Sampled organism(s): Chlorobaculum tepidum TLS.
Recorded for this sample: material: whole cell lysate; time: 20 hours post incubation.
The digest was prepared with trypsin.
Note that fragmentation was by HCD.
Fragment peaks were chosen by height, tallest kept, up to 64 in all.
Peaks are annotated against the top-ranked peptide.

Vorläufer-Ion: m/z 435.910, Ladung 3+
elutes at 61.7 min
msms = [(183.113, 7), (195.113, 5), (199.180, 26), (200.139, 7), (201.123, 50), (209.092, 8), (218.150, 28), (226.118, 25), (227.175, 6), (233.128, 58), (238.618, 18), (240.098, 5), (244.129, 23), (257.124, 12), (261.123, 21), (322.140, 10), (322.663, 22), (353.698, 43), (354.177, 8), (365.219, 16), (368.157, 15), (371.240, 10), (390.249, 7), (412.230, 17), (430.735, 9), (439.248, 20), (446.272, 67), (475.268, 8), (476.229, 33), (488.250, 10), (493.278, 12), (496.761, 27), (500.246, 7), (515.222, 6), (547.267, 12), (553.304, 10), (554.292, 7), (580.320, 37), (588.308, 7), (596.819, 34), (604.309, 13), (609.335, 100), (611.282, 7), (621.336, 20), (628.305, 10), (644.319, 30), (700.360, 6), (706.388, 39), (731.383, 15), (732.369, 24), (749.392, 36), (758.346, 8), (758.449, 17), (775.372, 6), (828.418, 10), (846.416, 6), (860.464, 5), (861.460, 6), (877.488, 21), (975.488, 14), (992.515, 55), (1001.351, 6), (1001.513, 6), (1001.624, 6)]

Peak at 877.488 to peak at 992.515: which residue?
It works out to 115.027, which fits aspartate (D) (residue mass 115.027).

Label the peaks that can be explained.
183.113 y3++, 200.139 y2-H2O+, 201.123 b2+, 218.150 y2+, 365.219 y3+, 430.735 y7-NH3++, 439.248 y7++, 475.268 y4-H2O+, 488.250 y8-NH3++, 493.278 y4+, 496.761 y8++, 500.246 int DKQQ, 553.304 y9++, 588.308 y10-NH3++, 596.819 y10++, 604.309 y5-NH3+, 621.336 y5+, 732.369 y6-NH3+, 749.392 y6+, 860.464 y7-NH3+, 877.488 y7+, 975.488 y8-NH3+, 992.515 y8+

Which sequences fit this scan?
ISIDKQQQFAK
Confidence in the match: near certain, 99%
Also possible: none

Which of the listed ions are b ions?
b2.